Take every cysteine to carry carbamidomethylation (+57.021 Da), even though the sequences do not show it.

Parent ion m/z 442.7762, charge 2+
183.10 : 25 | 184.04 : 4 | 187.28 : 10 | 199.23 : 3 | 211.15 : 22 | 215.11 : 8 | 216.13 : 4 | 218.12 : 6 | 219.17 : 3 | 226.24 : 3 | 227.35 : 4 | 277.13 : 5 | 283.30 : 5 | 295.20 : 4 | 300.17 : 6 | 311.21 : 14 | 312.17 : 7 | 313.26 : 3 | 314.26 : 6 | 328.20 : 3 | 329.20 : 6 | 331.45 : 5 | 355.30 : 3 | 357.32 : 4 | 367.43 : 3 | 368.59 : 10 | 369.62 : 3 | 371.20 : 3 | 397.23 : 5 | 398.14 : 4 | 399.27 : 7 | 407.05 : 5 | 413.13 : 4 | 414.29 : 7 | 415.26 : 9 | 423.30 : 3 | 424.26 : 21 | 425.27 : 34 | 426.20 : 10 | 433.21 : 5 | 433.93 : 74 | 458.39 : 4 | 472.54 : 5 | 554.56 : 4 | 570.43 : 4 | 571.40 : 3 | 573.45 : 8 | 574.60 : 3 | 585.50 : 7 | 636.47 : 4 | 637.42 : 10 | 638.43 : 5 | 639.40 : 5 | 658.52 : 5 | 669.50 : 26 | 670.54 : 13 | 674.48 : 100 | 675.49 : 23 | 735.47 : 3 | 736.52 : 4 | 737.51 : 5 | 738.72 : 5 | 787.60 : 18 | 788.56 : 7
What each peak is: 218.12: y2 +AK; 573.45: y5 +ELI; 674.48: y6 +T; 787.60: y7 +L; 211.15: b2 +PL; 314.26: y3-NH3; 423.30: b4-H2O; 183.10: a2; 433.93: p-H2O^2; 574.60: y5 isotope; 675.49: y6 isotope; 788.56: y7 isotope
Top candidate: PLTELIAK (99%)
Mods: none
Chemical formula: C41H73N9O12
Theoretical neutral mass: 883.5379 Da
Matched intensity: 46%
Bonds covered: 4 of 7
Source protein: Malate dehydrogenase (mdh, Q6ZZC6)
Location: 198-205
Measured neutral mass: 883.538 Da
Peptide ends: one end was not made by the enzyme

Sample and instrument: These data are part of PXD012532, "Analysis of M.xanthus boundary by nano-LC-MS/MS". Sample origin: Myxococcus xanthus DK 1622. Recorded for this sample: strain: DK1622; material: colony cells from interaction zone; medium: CTT agar (1.5%); pairing: wild type with wild type (non-boundary); genotype: wild type. Proteolysis was carried out with trypsin. Instrument: LTQ Orbitrap Velos, CID. Expect fragment mass errors of up to 0.5 m/z.